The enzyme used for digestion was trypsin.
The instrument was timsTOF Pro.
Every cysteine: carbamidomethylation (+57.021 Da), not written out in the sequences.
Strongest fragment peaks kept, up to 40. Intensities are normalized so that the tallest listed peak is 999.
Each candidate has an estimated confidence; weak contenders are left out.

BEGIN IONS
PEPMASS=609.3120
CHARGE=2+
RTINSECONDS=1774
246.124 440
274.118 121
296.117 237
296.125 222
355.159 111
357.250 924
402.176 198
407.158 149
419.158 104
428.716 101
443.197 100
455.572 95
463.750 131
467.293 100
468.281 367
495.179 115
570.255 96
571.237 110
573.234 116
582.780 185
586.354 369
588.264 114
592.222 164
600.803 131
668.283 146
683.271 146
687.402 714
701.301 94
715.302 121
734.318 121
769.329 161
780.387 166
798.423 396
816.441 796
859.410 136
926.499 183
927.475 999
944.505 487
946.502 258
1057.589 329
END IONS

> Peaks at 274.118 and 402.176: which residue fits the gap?
The gap comes to 128.058. The residue that fits is glutamine (Q), residue mass 128.059.

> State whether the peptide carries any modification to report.
No, nothing to report.

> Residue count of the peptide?
Peptide length = 10 residues.

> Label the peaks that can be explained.
  246.12 a2
  274.12 b2
  357.25 y3
  402.18 b3
  463.75 y8-18(2+)
  467.29 y4-18
  468.28 y4-17
  586.35 y5
  600.80 p-17(2+)
  687.40 y6
  715.30 b6-18
  798.42 y7-18
  816.44 y7
  926.50 y8-18
  927.48 y8-17
  944.51 y8
  1057.59 y9

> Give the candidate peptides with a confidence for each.
CLQETTQPLK (prob. 0.99)

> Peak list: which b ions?
b2 and b3.

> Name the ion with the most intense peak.
m/z 927.475 is due to y8-17, that is, the last 8 residues (QETTQPLK), charge 1+ after loss of ammonia.

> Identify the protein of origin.
Serotransferrin (tfa, A0A6P6R1R1, Carassius auratus), residues 627 to 636 (shared; other genes: 5).

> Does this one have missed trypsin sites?
None present.